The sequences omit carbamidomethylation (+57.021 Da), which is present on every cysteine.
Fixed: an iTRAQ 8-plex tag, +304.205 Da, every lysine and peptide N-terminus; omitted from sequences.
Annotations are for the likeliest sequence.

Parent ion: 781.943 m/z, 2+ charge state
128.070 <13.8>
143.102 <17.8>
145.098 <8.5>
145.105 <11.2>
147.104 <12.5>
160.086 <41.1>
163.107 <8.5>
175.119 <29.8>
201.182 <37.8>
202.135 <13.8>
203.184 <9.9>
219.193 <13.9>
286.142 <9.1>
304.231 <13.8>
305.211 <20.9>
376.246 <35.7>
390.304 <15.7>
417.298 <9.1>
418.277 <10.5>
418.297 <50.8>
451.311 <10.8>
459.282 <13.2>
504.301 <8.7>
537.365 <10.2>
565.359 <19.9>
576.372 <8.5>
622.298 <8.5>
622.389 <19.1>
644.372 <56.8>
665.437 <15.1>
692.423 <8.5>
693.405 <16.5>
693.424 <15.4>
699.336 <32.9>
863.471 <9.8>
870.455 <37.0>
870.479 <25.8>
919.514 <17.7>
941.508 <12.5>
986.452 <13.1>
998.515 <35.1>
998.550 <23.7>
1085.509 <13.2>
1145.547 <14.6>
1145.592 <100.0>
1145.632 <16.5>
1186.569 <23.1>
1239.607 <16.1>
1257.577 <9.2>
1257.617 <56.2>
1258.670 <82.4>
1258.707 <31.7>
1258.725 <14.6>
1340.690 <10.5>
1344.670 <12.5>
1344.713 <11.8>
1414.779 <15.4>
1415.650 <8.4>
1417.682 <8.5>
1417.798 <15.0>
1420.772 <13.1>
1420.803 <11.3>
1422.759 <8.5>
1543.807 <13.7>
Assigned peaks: y1 at 175.119 | y6 at 644.372 | y8 at 870.479 | y9 at 941.508 | y10 at 998.515 | y11 at 1145.592 | b1 at 418.297 | b2 at 565.359 | b3 at 622.389 | b4 at 693.424 | b6 at 919.514 | b7-H2O at 998.550 | a1 at 390.304 | a2 at 537.365 | int(PST) at 286.142 | tag ion at 305.211
Putative peptide: LFGAPEPSTIAR 0.99
Theoretical neutral mass: 1561.8771 Da
Intensity explained: 35%
Protein: La-related protein 1 (Larp1, Q6ZQ58)
Protein positions: 731-742
Neutral mass: 1561.871 Da

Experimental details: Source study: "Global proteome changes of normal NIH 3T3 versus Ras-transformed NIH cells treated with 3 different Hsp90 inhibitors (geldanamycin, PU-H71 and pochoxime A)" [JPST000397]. The sample material stems from Mus musculus. The sample: material: cultured fibroblast cells; time: 24 h treatment; medium: DMEM with 10% fetal bovine serum; mixed in run: normal NIH-3T3 and Ras-transformed NIH-3T3 cells treated with vehicle (DMSO), geldanamycin, PU-H71 or pochoxime A. Cleaved with trypsin. The measurements were made on TripleTOF 5600.